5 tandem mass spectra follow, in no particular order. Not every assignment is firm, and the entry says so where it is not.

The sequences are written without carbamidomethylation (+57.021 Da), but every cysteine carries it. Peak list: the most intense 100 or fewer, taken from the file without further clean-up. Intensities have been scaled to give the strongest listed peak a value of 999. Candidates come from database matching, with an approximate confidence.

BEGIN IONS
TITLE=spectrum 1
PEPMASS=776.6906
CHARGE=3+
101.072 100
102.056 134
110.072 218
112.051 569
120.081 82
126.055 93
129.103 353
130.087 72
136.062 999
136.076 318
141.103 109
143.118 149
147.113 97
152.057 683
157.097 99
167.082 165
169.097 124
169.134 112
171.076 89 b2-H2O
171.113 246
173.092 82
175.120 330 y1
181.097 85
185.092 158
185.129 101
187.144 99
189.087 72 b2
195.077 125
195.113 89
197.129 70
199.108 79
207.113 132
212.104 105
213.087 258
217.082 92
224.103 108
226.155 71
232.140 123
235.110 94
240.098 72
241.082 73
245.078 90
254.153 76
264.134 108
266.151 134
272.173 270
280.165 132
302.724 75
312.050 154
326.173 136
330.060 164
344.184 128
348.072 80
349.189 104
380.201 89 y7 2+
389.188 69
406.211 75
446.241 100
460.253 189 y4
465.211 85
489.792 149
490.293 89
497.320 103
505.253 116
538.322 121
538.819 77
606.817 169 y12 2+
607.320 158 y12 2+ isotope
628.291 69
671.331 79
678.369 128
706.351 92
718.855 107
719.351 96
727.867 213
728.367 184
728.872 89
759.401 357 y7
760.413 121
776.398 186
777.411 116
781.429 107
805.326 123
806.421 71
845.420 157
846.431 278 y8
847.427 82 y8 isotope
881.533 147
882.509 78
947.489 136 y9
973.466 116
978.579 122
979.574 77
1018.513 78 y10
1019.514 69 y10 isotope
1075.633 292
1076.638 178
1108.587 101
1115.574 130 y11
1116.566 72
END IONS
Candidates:
1. TSSGMS(ph)PTVTSPPATSPTTPSTR, probability 0.40
2. TSSGMSPTVTS(ph)PPATSPTTPSTR, probability 0.25
3. TSS(ph)GMSPTVTSPPATSPTTPSTR, probability 0.05
4. TSSGMSPTVT(ph)SPPATSPTTPSTR, probability 0.05
The fragments leave the site open.

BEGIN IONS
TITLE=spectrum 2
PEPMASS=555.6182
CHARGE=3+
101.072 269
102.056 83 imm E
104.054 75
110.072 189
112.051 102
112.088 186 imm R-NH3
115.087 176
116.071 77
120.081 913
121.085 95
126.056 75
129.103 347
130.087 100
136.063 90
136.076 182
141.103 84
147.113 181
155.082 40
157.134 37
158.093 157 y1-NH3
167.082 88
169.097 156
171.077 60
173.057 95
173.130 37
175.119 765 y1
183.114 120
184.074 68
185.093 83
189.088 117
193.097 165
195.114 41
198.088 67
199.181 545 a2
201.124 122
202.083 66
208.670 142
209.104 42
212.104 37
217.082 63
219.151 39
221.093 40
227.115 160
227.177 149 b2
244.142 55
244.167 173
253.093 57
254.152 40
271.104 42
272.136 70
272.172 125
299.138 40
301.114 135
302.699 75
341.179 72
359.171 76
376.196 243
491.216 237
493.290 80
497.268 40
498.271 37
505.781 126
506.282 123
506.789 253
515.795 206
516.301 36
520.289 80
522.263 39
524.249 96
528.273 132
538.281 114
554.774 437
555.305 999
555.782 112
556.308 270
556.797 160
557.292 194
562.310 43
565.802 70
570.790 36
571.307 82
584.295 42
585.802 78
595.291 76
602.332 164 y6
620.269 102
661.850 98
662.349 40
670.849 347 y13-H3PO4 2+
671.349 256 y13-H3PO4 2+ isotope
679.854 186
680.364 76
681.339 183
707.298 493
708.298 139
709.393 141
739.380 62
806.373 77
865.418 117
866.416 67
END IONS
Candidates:
1. LIEVTSPRS(ph)PSTAAR, probability 0.75
2. LIEVT(ph)SPRSPSTAAR, probability 0.05
3. LIEVTS(ph)PRSPSTAAR, probability 0.05
The fragments leave the site open.

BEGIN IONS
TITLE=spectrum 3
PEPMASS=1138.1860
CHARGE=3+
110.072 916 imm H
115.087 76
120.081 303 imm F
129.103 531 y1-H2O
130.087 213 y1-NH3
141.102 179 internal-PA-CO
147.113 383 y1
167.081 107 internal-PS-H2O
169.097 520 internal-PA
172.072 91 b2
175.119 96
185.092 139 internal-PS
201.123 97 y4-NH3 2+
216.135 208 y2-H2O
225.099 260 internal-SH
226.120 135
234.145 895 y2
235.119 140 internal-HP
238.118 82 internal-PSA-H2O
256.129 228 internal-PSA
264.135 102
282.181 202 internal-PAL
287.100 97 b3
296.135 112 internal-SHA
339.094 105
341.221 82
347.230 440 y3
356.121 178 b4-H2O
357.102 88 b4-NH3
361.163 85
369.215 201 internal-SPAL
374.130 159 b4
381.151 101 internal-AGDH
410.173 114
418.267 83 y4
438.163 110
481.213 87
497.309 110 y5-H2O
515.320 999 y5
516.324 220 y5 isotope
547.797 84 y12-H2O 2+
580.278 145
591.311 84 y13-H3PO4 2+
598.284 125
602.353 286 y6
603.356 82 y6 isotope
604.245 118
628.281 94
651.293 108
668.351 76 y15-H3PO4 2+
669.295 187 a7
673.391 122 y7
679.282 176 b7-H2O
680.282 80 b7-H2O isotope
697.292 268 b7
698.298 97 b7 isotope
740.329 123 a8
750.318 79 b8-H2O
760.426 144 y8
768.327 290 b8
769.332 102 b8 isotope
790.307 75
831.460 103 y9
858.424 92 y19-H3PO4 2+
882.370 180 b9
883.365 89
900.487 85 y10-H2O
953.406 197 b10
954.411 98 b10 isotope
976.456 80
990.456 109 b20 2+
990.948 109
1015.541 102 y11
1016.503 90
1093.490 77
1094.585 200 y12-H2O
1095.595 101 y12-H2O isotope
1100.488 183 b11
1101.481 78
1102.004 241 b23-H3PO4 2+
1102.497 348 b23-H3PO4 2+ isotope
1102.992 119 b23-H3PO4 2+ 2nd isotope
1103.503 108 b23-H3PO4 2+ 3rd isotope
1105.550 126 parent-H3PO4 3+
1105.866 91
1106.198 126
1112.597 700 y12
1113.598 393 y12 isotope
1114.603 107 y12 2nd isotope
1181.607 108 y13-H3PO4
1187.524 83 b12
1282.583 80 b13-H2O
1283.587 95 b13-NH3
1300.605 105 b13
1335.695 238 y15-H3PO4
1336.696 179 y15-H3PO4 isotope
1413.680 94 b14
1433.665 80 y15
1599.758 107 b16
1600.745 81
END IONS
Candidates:
1. GNDSVSHANAFSLLADAGDHPGS(ph)PPSASASPALSK, probability 0.99

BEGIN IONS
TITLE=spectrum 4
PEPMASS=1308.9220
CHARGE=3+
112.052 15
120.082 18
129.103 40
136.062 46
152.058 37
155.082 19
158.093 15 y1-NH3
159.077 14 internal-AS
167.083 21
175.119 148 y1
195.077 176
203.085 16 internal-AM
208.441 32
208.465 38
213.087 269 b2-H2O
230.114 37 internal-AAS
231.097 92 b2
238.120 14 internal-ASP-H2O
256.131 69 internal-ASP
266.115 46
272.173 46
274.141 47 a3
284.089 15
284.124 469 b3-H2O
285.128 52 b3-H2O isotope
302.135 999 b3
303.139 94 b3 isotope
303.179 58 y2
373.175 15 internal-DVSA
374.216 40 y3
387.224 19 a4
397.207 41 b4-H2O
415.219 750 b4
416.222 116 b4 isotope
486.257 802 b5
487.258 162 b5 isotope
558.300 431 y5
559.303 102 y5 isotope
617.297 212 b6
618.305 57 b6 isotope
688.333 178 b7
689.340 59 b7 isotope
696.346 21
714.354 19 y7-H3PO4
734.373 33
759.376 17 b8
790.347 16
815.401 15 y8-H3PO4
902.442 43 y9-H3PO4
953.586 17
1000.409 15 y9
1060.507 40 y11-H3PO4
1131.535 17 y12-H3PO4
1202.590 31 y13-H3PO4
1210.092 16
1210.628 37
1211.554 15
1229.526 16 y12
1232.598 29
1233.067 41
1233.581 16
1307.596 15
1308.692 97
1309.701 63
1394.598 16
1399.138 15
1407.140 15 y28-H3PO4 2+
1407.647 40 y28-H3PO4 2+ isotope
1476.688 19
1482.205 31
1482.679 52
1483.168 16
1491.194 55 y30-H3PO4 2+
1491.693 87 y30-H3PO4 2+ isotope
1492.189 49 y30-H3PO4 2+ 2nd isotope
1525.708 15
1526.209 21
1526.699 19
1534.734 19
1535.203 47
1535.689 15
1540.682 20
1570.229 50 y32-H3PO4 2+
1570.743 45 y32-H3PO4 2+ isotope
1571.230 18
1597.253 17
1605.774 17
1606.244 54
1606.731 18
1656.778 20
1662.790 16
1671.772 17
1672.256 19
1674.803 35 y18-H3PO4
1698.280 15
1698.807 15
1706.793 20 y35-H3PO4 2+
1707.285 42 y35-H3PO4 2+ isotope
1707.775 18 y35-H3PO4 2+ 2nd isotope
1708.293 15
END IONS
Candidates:
1. (ac)-STAIAMAASPAPHDRPNYGSDVSANTAASASTSS(ph)PSAQR, probability 0.85
2. (ac)-STAIAMAASPAPHDRPNYGSDVSANTAASASTS(ph)SPSAQR, probability 0.10
The fragments leave the site open.

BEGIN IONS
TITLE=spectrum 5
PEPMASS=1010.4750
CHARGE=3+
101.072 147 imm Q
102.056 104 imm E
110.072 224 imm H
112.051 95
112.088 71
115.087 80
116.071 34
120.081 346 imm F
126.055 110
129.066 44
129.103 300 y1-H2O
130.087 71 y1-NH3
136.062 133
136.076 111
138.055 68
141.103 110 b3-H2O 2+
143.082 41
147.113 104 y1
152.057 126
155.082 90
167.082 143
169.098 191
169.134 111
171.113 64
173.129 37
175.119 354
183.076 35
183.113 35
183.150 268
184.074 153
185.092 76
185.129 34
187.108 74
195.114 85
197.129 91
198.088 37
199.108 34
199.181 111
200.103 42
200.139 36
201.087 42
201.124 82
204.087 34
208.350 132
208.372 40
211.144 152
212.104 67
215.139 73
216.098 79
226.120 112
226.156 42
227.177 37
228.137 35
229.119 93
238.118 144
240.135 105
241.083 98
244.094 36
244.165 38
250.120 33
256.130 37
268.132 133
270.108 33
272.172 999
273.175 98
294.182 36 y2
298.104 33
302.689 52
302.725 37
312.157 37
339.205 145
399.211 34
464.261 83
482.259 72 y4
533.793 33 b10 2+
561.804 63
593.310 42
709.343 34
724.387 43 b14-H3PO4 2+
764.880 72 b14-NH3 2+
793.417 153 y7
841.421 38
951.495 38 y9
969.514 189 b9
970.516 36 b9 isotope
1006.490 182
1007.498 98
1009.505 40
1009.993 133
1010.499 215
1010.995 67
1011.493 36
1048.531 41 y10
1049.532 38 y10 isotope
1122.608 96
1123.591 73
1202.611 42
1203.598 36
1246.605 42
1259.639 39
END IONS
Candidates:
1. KLGHSEFGLPIQS(ph)AAPST(ph)PGTPVDSTFK, probability 0.35
2. KLGHSEFGLPIQSAAPS(ph)T(ph)PGTPVDSTFK, probability 0.30
3. KLGHSEFGLPIQS(ph)AAPS(ph)TPGTPVDSTFK, probability 0.25
The fragments leave the site open.

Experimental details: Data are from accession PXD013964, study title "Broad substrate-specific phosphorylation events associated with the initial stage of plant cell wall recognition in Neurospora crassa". Species sampled: Neurospora crassa. Digestion: trypsin. Instrument of acquisition: Q Exactive.